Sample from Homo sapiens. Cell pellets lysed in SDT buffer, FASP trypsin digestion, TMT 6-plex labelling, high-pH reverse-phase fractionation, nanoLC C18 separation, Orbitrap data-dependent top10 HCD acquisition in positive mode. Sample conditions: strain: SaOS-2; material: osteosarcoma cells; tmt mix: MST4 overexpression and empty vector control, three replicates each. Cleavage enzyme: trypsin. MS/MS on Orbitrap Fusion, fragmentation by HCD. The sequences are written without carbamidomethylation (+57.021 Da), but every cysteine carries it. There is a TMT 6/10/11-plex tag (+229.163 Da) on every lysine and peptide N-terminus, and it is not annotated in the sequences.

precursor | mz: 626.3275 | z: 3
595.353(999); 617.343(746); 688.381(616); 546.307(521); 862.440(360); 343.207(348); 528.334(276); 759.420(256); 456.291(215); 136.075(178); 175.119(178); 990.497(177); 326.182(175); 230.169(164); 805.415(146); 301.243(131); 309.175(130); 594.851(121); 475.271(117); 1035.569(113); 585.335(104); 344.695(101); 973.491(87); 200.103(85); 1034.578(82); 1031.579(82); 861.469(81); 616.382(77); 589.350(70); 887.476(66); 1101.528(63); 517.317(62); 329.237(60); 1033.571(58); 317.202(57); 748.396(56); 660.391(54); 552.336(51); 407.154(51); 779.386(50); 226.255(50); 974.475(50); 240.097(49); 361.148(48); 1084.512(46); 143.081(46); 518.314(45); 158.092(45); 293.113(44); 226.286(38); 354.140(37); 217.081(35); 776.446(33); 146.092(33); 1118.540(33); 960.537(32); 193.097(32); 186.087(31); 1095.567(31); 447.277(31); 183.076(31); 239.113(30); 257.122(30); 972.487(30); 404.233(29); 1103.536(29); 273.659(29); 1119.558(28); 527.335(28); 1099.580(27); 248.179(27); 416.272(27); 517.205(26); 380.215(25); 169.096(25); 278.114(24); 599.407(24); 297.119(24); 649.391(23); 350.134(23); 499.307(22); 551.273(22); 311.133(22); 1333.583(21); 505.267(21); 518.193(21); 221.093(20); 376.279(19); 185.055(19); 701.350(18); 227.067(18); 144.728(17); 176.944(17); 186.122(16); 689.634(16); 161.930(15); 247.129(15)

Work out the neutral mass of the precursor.
Result 1875.961 Da; calc: (m/z − 1.00728) × 3.

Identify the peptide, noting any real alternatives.
- SSAAAAAQQGGYEIPAR, 99%

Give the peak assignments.
136.075 (imm Y), 143.081 (int AA), 158.092 (y1-NH3), 169.096 (int PA), 175.119 (y1), 186.087 (int QG), 193.097 (int GY-CO), 200.103 (int AQ), 221.093 (int GY), 230.169 (tag ion), 257.122 (int QQ), 278.114 (int GGY), 293.113 (int YE), 317.202 (b1), 326.182 (y3-NH3), 343.207 (y3), 350.134 (int GYE), 404.233 (b2), 407.154 (int GGYE), 447.277 (a3), 456.291 (y4), 475.271 (b3), 518.314 (a4), 546.307 (b4), 551.273 (y10-NH3 2+), 585.335 (y5), 589.350 (a5), 617.343 (b5), 688.381 (b6), 748.396 (y6), 759.420 (b7), 805.415 (y7), 862.440 (y8), 887.476 (b8), 972.487 (y9-H2O), 990.497 (y9), 1101.528 (y10-NH3)

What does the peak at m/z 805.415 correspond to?
m/z 805.415, ion y7, the last 7 residues (GYEIPAR), charge 1+.

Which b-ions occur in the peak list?
b1, b2, b3, b4, b5, b6, b7 and b8.

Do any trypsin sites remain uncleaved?
Missed sites: 0.

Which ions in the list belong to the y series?
y1, y3, y4, y5, y6, y7, y8 and y9.